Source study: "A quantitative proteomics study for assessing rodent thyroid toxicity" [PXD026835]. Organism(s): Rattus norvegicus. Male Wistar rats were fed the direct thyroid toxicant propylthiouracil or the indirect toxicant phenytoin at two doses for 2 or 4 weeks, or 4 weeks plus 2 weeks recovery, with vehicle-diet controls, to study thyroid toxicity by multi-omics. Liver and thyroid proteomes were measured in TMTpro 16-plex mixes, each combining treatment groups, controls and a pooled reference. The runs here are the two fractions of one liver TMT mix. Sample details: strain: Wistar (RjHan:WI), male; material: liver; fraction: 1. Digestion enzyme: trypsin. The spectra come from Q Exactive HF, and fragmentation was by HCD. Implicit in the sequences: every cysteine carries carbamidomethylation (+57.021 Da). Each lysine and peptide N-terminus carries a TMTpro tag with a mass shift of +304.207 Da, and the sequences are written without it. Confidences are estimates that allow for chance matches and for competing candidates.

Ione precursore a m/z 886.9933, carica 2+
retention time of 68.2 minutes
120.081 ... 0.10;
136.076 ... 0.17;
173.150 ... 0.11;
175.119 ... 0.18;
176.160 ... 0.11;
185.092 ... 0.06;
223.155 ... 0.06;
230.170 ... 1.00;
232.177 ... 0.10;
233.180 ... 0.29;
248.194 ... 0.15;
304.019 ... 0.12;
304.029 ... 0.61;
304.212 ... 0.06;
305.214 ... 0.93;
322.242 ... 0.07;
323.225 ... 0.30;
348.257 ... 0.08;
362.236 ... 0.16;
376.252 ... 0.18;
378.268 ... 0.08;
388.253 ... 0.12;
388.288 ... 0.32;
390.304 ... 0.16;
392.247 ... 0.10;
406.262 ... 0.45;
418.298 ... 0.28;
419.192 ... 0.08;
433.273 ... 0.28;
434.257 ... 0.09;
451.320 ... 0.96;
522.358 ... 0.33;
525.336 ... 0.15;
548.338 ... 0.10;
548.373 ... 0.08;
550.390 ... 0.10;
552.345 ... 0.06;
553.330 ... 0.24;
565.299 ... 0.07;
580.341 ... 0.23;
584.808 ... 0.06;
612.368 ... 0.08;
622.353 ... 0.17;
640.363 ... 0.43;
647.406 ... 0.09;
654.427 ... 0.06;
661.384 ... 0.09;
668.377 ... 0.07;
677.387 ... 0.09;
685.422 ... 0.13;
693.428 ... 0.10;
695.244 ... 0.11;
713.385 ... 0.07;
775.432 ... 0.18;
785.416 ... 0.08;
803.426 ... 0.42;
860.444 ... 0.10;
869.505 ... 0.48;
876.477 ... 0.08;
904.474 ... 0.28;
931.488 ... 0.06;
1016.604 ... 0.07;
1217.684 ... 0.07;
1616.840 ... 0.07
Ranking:
1. TFSYTPSYAK (confident)
PTMs: only the fixed ones
Calculated mass: 1771.9642 Da
Observed mass: 1771.972 Da
Residues whose order the peaks leave open: P6-S7
Peak assignments: 451.32 y1 | 305.21 cleaved tag | 869.51 y5 | 406.26 b1 | 640.36 b3 | 803.43 b4 | 522.36 y2 | 904.47 b5 | 553.33 b2 | 775.43 a4 | 622.35 b3-H2O | 136.08 imm. Y | 525.34 a2 | 685.42 y3 | 120.08 imm. F | 419.19 internal-PSYA | 378.27 a1 | 612.37 a3 | 876.48 a5 | 785.42 b4-H2O